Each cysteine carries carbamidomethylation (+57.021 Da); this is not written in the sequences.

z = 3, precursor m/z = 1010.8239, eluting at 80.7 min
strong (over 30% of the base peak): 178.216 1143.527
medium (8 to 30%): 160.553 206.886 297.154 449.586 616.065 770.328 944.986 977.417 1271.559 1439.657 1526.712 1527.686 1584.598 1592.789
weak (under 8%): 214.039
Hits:
1) K(gg)QGQSGIISCIAFSPAQPLYACGSYGR - 0.60
Precursor neutral mass: 3029.450 Da
Ions assigned:
1143.527 y(10)+
1439.657 y(13)+
1526.712 y(14)+
770.328 y(7)+
297.154 PAQ internal

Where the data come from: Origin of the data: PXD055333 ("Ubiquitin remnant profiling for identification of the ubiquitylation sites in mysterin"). The sample was obtained from Homo sapiens. Recorded for this sample: strain: HEK293T; material: cells; genotype: mysterin RING finger mutant (H4014N) overexpression; extract: K-ε-GG ubiquitin remnant peptide enrichment. The digestion used trypsin. Peptides were fragmented with HCD and the spectra were recorded on Orbitrap Fusion Lumos.